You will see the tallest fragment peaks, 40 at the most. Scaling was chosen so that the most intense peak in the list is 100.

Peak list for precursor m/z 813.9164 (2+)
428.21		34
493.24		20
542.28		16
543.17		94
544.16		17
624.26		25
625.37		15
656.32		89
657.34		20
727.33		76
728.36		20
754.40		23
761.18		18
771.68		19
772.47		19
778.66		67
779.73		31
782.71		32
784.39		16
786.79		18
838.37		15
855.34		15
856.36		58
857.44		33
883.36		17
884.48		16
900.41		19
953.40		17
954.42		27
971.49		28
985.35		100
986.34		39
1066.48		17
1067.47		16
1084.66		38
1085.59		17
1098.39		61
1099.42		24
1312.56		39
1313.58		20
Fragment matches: 428.21 y3 +QDR[Label:13C(6)15N(4)], 543.17 y4 +D, 656.32 y5 +L, 727.33 y6 +A, 856.36 y7 +E, 985.35 y8 +E, 493.24 y8++, 1098.39 y9 +L, 1312.56 y11 +TL, 900.41 b8, 971.49 b9 +A, 1084.66 b10 +L, 838.37 y7-H2O, 624.26 b6-H2O, 754.40 b7-NH3, 883.36 b8-NH3, 953.40 b9-H2O, 954.42 b9-NH3, 1066.48 b10-H2O, 544.16 y4 iso1, 657.34 y5 iso1, 728.36 y6 iso1, 857.44 y7 iso1, 986.34 y8 iso1, 1085.59 b10 iso1, 1099.42 y9 iso1, 1313.58 y11 iso1
First choice: NTVTLLEEALDQDR[Label:13C(6)15N(4)]
Probability: 99%
Modifications: a heavy SILAC label on R14; Chemical formula: C61[13C]6H113N15[15N]4O27; Error: +2.9 ppm; Explained intensity: 77%; Backbone bonds with an ion: 8 of 13; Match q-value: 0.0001; Source protein: Arf-GAP with SH3 domain, ANK repeat and PH domain-containing protein 1 (ASAP1, Q9ULH1); Position in protein: 55-68; Organism: Homo sapiens; Observed mass: 1625.818 Da; Residues whose order the peaks leave open: N1-V3, T4-L5, Q12-R14

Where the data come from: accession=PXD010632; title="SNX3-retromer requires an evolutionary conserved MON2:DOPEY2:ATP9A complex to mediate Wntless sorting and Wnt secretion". Sample species: Homo sapiens. Sample conditions: strain: RPE-1; material: cell lysate; extract: GFP nanotrap immunoprecipitation; silac channels: GFP (light), GFP-SNX3 (medium), GFP-SNX12 (heavy). Proteolytic enzyme: trypsin. Instrument: LTQ Orbitrap Velos; fragmentation: CID. Fragments were measured at unit resolution, so match them within 0.5 m/z.